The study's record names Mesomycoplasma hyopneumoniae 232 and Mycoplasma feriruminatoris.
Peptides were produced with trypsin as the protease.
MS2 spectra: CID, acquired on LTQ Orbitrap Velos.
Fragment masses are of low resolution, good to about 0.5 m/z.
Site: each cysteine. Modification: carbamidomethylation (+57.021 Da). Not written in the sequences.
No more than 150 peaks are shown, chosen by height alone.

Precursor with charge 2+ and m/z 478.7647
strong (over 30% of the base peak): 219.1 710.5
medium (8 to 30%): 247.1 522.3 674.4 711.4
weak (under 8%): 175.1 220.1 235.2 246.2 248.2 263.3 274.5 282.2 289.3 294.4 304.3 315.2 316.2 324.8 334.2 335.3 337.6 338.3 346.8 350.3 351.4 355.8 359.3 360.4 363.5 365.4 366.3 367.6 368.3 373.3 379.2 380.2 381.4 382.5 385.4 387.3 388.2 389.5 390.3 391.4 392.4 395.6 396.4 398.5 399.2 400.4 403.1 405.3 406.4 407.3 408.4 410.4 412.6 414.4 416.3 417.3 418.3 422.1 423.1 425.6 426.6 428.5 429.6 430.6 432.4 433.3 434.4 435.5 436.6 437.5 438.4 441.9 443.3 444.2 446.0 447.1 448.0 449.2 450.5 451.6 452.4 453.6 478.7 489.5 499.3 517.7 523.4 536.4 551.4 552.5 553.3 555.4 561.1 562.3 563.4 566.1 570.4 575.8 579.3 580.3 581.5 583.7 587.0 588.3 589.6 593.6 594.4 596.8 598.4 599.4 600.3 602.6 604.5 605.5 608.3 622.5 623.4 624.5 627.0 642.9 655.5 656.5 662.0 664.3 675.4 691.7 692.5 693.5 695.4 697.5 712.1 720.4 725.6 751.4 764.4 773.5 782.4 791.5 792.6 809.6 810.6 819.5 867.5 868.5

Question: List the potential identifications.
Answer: FVSTYIAR (99%)

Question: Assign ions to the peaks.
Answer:
a2: 219.1
y2: 246.2
b2: 247.1
b3: 334.2
y6-H2O^2: 346.8
y3: 359.3
y3+i: 360.4
y7-H2O^2: 396.4
a4: 407.3
b4-H2O: 417.3
b4-H2O+i: 418.3
y4: 522.3
y4+i: 523.4
y5: 623.4
y5+i: 624.5
y6-H2O: 692.5
y6-H2O+i: 693.5
y6: 710.5
b6: 711.4

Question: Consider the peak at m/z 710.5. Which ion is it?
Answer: m/z 710.5 represents y6, namely the last 6 residues (STYIAR), charge 1+.

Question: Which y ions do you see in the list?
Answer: y2, y3, y4, y5 and y6.